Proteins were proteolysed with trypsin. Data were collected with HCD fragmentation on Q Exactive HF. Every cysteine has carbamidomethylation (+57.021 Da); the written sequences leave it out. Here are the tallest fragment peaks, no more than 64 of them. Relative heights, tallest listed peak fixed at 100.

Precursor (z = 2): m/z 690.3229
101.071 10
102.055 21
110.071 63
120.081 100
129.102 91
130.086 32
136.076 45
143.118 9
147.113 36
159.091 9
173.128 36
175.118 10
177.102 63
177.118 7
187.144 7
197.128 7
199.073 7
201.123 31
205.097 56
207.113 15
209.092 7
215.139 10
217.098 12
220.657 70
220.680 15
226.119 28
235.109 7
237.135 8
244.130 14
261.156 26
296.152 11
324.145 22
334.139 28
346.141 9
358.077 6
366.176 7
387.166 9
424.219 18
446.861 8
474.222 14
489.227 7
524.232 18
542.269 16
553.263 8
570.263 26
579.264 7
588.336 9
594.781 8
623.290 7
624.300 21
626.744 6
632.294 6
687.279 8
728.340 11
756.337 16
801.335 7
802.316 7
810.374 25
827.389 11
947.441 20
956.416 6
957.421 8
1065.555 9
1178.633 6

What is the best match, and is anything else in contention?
{"GFEVHWAEYNK": "near certain, 99%"}

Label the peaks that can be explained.
immonium F 120.081, y1-H2O 129.102, a2 177.102, immonium H 110.071, b2 205.097, immonium Y 136.076, y1 147.113, y1-NH3 130.086, b3 334.139, b5 570.263, y2 261.156, y6 810.374, int. HW 324.145, y5 624.300, immonium E 102.055, y7 947.441, y3 424.219, b6 756.337, a5 542.269, y7^2 474.222, y2-NH3 244.130, int. HW-CO 296.152, b7 827.389, int. WAE 387.166, immonium W 159.091, int. VH 237.135, y4 553.263, int. EVH 366.176, y9-H2O^2 579.264, b8 956.416

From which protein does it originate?
ATP-dependent 6-phosphofructokinase subunit alpha (PFK1, P16861), residues 954 to 964.

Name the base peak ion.
Ion immonium F is the peak at m/z 120.081: the immonium ion of phenylalanine.

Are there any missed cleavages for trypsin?
Missed sites: 0.

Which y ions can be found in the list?
y1, y2, y3, y4, y5, y6 and y7.